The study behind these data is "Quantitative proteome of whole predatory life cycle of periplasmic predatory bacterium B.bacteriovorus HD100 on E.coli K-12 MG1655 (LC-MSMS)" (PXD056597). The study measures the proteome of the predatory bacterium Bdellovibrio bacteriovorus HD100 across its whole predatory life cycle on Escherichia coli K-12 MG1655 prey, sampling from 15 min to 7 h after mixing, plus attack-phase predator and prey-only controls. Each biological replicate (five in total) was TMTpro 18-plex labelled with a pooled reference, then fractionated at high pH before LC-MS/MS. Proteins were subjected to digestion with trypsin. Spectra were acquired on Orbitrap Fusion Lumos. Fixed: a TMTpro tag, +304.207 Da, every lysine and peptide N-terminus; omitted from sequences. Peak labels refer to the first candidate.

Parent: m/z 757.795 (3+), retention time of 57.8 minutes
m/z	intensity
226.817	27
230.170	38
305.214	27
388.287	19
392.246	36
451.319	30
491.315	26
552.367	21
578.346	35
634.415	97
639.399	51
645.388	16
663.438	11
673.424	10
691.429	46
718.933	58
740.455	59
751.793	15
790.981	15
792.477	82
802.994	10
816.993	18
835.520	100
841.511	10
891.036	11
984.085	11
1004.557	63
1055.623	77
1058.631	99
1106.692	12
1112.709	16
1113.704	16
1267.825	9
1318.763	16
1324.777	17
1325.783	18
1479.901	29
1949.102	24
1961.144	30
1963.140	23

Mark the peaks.
451.319 → y1
552.367 → y2
639.399 → y3
835.520 → y5
1267.825 → y6
634.415 → y6²⁺
1479.901 → y8
740.455 → y8²⁺
790.981 → y9²⁺
891.036 → y11²⁺
392.246 → b1
491.315 → b2
578.346 → b3
691.429 → b4
792.477 → b5
1004.557 → b7
718.933 → b8²⁺
816.993 → b10²⁺
673.424 → b4-H2O
663.438 → a4
751.793 → precursor-H2O³⁺
645.388 → int. PDK
841.511 → int. PDKPV
305.214 → intact tag

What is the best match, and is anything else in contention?
SVSLTPDKPVSTK, probability 99%

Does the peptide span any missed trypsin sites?
No, none.